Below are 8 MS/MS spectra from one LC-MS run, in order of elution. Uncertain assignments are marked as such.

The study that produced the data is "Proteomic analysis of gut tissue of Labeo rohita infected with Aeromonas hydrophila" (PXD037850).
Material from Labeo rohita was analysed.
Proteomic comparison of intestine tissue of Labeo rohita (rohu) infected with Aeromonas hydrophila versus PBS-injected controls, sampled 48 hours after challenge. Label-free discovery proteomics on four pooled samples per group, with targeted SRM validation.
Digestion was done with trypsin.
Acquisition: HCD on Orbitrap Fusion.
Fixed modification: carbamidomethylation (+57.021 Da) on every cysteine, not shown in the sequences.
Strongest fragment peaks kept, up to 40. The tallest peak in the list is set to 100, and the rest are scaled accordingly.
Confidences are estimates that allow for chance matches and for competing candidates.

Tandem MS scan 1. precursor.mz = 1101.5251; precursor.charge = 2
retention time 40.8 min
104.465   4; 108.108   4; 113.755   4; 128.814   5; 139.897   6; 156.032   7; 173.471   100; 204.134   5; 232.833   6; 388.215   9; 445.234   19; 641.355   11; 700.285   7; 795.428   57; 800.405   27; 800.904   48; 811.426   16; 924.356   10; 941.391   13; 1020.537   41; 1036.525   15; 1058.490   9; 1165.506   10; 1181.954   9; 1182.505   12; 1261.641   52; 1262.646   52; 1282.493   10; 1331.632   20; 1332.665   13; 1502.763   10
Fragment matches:
ion	m/z
y2	204.13
y4	388.22
y5	445.23
y7	641.36
y9	795.43
y12	1020.54
y15	1261.64
y16	1332.67
y18	1502.76
y19 2+	800.41
b8	700.29
b11	941.39
b14	1182.51
b11-NH3	924.36
y19 2+ isotope	800.90
y15 isotope	1262.65
Peptide candidates:
#1 GETGNSGPP[Oxidation]GAP[Oxidation]GAPGAPGPVGPSGK (35%)

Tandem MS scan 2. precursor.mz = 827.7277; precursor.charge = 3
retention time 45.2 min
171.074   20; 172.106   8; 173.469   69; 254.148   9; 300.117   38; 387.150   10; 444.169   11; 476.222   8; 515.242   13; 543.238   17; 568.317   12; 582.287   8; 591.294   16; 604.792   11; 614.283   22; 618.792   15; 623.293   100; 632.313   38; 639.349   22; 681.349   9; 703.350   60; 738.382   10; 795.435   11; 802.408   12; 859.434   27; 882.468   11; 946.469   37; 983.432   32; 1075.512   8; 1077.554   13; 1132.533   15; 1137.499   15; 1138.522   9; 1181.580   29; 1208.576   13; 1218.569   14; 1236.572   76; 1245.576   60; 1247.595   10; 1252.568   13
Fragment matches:
ion	m/z
y4	476.22
y6	632.31
y7	703.35
y8	802.41
y9	859.43
y10	946.47
y11	1075.51
y12	1132.53
y13	1245.58
y13 2+	623.29
b5	444.17
b11	983.43
b13	1137.50
b14	1236.57
b14 2+	618.79
y6-CH4SO	568.32
y7-CH4SO	639.35
y9-CH4SO	795.44
y10-CH4SO	882.47
y13-CH4SO	1181.58
y13-CH4SO 2+	591.29
y13-H2O 2+	614.28
b14-H2O	1218.57
a14	1208.58
int GP[Oxidation]	171.07
int PGV	254.15
int P[Oxidation]GE	300.12
int DTGP[Oxidation]	387.15
int P[Oxidation]GESGV	543.24
Peptide candidates:
#1 GDTGP[Oxidation]AGPKGEPGVP[Oxidation]GESGVAGVM[Oxidation]GPR (20%)
#2 GDTGPAGP[Oxidation]KGEPGVP[Oxidation]GESGVAGVM[Oxidation]GPR (5%)
#3 GDTGP[Oxidation]AGPKGEPGVP[Oxidation]GESGVAGVMGP[Oxidation]R (5%)
The fragments leave the site open.

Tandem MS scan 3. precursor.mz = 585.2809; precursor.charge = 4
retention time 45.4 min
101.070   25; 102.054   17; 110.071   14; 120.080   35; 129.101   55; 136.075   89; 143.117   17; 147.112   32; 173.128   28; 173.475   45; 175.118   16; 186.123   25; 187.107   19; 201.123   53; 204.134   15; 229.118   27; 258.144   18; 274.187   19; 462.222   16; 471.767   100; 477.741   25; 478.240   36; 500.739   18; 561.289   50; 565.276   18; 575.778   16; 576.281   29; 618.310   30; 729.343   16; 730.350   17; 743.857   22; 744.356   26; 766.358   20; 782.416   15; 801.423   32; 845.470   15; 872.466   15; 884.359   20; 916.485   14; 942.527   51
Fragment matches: none made
Peptide candidates: no peptide assigned

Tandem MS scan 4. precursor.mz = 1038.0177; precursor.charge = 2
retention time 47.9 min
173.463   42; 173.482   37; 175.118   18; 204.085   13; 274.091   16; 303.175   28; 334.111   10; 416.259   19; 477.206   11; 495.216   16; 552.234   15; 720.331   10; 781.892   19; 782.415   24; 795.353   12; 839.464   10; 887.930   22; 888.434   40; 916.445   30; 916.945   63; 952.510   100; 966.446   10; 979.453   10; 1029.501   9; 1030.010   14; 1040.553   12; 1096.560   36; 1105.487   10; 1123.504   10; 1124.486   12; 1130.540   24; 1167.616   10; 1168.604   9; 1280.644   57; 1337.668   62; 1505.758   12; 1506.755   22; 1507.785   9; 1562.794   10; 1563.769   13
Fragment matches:
ion	m/z
y1	175.12
y3	303.18
y4	416.26
y9	839.46
y10	952.51
y12	1096.56
y13	1167.62
y14	1280.64
y15	1337.67
y17	1505.76
y18	1562.79
y18 2+	781.89
y20 2+	887.93
y21 2+	916.45
b10	795.35
b12	979.45
b14	1123.50
b6-H2O	495.22
b7-H2O	552.23
b9-H2O	720.33
b14-H2O	1105.49
prec-NH3 2+	1029.50
y20 2+ isotope	888.43
y21 2+ isotope	916.95
prec-NH3 2+ isotope	1030.01
y17 isotope	1506.76
Peptide candidates:
#1 GSVGPDGPAGP[Oxidation]AGSP[Oxidation]GPP[Oxidation]GVIGAR (35%)

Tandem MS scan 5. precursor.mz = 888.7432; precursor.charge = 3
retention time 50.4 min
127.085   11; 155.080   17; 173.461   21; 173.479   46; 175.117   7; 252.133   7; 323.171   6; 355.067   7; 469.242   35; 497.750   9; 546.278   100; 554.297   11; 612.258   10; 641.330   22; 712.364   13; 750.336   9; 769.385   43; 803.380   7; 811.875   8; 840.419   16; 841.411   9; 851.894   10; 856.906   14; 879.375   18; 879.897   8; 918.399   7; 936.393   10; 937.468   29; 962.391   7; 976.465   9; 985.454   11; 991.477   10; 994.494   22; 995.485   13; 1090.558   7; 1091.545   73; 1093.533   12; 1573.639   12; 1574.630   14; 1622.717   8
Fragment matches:
ion	m/z
y1	175.12
y6	554.30
y7	641.33
y8	712.36
y9	769.39
y10	840.42
y11	937.47
y11 2+	469.24
y12	994.49
y12 2+	497.75
y13	1091.55
y13 2+	546.28
y19 2+	803.38
y20 2+	851.89
y23 2+	985.45
b10	962.39
b17	1573.64
int GP-CO	127.09
int GP	155.08
int GPP	252.13
b17 isotope	1574.63
Peptide candidates:
#1 GFTGM[Oxidation]QGPP[Oxidation]GPPGSSGEPGPAGASGPAGPR (35%)

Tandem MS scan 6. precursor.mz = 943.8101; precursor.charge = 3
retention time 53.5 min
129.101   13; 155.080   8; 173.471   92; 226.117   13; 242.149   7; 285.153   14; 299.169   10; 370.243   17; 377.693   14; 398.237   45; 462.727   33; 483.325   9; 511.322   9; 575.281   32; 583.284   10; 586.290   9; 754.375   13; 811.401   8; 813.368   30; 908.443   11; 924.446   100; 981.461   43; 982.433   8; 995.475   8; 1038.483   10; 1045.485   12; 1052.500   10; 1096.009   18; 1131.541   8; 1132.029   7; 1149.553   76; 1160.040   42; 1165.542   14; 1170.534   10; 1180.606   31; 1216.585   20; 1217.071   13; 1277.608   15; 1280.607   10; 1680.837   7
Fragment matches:
ion	m/z
y6	586.29
y8	754.38
y8 2+	377.69
y9	811.40
y10	924.45
y10 2+	462.73
y11	995.48
y12	1052.50
y13	1149.55
y13 2+	575.28
y15	1277.61
y22 2+	981.46
y24 2+	1045.49
y25 2+	1096.01
y26 2+	1131.54
y27 2+	1160.04
y28 2+	1216.59
y30 2+	1280.61
b5	398.24
b6	511.32
b20	1680.84
a2	129.10
a5	370.24
a6	483.33
int PG	155.08
int GAP	226.12
int IGA	242.15
int P[Oxidation]GK	299.17
Peptide candidates:
#1 GVIGAIGATGAP[Oxidation]GKDGDVGAPGAP[Oxidation]GPAGPAGER (35%)

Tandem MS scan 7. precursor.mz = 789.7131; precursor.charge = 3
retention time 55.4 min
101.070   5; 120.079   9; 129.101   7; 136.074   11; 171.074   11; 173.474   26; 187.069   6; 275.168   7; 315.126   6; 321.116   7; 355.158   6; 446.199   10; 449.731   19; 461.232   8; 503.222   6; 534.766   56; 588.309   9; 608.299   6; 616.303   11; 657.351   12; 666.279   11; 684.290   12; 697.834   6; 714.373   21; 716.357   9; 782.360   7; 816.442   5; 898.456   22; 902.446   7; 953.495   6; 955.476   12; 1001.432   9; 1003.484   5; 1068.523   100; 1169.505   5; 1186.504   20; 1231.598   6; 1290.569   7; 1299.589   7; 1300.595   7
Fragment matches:
ion	m/z
y3	275.17
y5	461.23
y7	657.35
y8	714.37
y10	898.46
y10 2+	449.73
y11	955.48
y12	1068.52
y12 2+	534.77
b2	187.07
b3	315.13
b8	684.29
b11	1001.43
b13	1186.50
b14	1299.59
y1-H2O	129.10
b8-H2O	666.28
int P[Oxidation]G	171.07
int P[Oxidation]GP[Oxidation]A	355.16
int P[Oxidation]GFQ	446.20
int P[Oxidation]GFQG	503.22
int P[Oxidation]GFQGL	616.30
Imm-Q	101.07
Imm-F	120.08
b14 isotope	1300.60
Peptide candidates:
#1 GEQGPSGAP[Oxidation]GFQGLP[Oxidation]GP[Oxidation]AGPVGEAGK (35%)

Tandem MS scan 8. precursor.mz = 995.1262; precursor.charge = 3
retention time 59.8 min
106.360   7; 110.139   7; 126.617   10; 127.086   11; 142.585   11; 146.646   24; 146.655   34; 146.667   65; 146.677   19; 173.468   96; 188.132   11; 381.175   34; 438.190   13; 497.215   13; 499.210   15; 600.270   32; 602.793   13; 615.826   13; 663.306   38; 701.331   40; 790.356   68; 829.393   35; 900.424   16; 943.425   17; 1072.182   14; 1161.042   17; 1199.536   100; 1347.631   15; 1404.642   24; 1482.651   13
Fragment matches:
ion	m/z
y7	701.33
y9	829.39
y10	900.42
y13	1199.54
y13 2+	600.27
y16	1482.65
y17 2+	790.36
y25 2+	1161.04
b8	663.31
b15	1347.63
b16	1404.64
a2	127.09
int PPGE	381.18
int P[Oxidation]GEAGA	499.21
Peptide candidates:
#1 GPP[Oxidation]GPPGSPGPQGFTGPPGEP[Oxidation]GEAGAPGAM[Oxidation]GPR (15%)
#2 GPPGPP[Oxidation]GSPGPQGFTGPPGEP[Oxidation]GEAGAPGAM[Oxidation]GPR (15%)
#3 GP[Oxidation]PGPPGSPGPQGFTGPPGEP[Oxidation]GEAGAP[Oxidation]GAMGPR (5%)
The fragments leave the site open.